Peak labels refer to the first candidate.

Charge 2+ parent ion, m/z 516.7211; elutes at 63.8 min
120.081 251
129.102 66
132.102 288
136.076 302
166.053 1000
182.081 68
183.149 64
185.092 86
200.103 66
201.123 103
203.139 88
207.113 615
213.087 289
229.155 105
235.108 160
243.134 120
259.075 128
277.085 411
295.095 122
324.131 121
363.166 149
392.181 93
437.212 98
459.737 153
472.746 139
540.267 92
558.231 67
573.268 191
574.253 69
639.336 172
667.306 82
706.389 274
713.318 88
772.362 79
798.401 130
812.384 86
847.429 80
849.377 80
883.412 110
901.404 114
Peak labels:
166.053: y1
295.095: y2
200.103: b2
363.166: b3
277.085: y2-18
573.268: b5-18
574.253: b5-17
849.377: b7-18
392.181: int(YID)
120.081: immonium F
136.076: immonium Y
Potential peptides:
#1 QAYIDFEM[Oxidation], probability 0.99
Modified residues: oxidation on M8; Formula: C46H65N9O16S; Precursor mass error: +0.6 ppm; Intensity explained: 40%; Protein's organism: Homo sapiens; Precursor neutral mass: 1031.428 Da

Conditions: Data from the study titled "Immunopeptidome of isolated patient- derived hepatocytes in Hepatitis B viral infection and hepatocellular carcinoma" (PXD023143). The sample comes from Homo sapiens. The peptides were analyzed without enzymatic digestion. Recorded with HCD fragmentation (instrument: Orbitrap Fusion Lumos).